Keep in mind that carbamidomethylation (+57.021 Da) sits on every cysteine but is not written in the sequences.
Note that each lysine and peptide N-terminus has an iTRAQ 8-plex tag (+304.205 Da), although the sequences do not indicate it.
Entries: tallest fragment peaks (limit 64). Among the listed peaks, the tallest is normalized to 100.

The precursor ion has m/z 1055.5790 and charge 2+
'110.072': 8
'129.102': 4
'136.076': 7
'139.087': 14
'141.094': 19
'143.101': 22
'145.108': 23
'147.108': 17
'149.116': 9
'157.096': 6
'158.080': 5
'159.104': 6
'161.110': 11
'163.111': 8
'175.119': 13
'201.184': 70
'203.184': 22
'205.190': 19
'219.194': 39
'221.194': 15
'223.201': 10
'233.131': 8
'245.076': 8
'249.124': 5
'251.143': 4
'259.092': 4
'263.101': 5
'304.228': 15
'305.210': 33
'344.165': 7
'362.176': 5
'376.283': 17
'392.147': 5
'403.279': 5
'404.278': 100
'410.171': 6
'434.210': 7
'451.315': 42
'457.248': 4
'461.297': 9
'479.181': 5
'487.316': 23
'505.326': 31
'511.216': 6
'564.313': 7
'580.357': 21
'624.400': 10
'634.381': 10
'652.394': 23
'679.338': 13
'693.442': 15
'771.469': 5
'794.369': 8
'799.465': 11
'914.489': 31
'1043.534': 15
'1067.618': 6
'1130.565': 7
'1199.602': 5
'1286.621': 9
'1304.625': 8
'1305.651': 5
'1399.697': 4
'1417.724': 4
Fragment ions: 451.315 is y1, 580.357 is y2, 693.442 is y3, 1067.618 is y7, 404.278 is b1, 505.326 is b2, 652.394 is b3, 799.465 is b4, 914.489 is b5, 1043.534 is b6, 1130.565 is b7, 1304.625 is b9, 1417.724 is b10, 487.316 is b2-18, 634.381 is b3-18, 1286.621 is b9-18, 1399.697 is b10-18, 376.283 is a1, 624.400 is a3, 771.469 is a4, 245.076 is internal DE, 249.124 is internal TF, 263.101 is internal FD, 410.171 is internal FFD, 511.216 is internal TFFD, 305.210 is cleaved tag
Possible peptides:
1. VTFFDESSSLLEK (99%)
Mods: only the fixed ones | Elemental formula: C82[13C]14H152N20[15N]2O30 | Monoisotopic mass: 2109.1455 Da | Error: -1.0 ppm | Matched intensity: 50% | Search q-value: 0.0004 | Species: Phaeodactylum tricornutum | Observed mass: 2109.143 Da | Residues whose order the peaks leave open: none

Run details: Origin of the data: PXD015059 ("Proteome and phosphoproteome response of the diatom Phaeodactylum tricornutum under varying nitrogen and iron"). Organism(s): Phaeodactylum tricornutum. Sample conditions: material: cells. The protease here was trypsin. Run on LTQ Orbitrap Velos.